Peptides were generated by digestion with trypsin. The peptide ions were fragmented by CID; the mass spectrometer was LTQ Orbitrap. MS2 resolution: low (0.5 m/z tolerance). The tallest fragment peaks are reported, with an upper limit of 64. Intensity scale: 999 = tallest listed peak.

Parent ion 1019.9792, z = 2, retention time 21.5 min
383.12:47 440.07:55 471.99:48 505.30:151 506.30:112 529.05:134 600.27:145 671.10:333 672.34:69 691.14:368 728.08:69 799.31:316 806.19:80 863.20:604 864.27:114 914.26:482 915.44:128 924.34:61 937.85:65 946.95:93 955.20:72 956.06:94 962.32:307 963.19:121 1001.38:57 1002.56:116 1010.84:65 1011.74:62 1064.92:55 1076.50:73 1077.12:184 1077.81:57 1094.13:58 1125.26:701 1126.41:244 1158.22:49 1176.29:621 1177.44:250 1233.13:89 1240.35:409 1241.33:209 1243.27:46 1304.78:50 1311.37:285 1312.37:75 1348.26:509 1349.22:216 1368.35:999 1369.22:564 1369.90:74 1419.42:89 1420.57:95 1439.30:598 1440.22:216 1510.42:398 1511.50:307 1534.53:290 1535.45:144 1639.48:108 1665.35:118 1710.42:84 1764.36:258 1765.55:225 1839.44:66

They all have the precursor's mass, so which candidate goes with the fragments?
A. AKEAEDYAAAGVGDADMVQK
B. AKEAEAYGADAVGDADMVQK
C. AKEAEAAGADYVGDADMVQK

Candidate C.

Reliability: confident
What each peak is: 1368.35 (y13); 1125.26 (y10); 1176.29 (b12); 863.20 (y8); 1439.30 (y14); 1369.22 (y13 13C); 1348.26 (b14); 914.26 (b10); 1240.35 (y11); 1510.42 (y15); 691.14 (y6); 671.10 (b7); 799.31 (b9); 962.32 (y9); 1511.50 (y15 13C); 1534.53 (b16); 1311.37 (y12); 1177.44 (b12 13C); 1126.41 (y10 13C); 1440.22 (y14 13C); 1349.22 (b14 13C); 1241.33 (y11 13C); 1077.12 (b11); 600.27 (b6); 1535.45 (b16 13C); 529.05 (b5); 915.44 (b10 13C); 963.19 (y9 13C); 1665.35 (b17); 864.27 (y8 13C); 1639.48 (y16); 1420.57 (b15 13C); 946.95 (b19²⁺); 1419.42 (b15); 1710.42 (y17); 806.19 (y7); 1312.37 (y12 13C); 728.08 (b8); 1839.44 (y18); 1010.84 (parent-H2O²⁺); 1158.22 (b12-H2O); 383.12 (b4-NH3)